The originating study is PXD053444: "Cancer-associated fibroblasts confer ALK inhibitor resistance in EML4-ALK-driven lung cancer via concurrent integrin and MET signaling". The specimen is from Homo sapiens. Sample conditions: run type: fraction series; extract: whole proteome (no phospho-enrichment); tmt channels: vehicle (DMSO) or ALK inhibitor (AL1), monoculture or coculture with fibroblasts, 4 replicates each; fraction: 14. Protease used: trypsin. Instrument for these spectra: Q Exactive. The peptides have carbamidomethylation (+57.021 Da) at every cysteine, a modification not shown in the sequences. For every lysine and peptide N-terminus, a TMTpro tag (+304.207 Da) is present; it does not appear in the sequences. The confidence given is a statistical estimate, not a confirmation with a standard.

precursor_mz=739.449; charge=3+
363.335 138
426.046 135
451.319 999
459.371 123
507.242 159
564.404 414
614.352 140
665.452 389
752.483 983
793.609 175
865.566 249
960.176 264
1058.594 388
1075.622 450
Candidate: LLREAMGIYISTLK (fairly high)
Formula: C89[13C]14H176N20[15N]4O26S
Explained intensity: 77%
Cleavages seen: 6 of 13
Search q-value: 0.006
Precursor neutral mass: 2215.325 Da
Labelled peaks: y1 451.319 | y2 564.404 | y3 665.452 | y4 752.483 | y5 865.566 | b7 1075.622 | b7-NH3 1058.594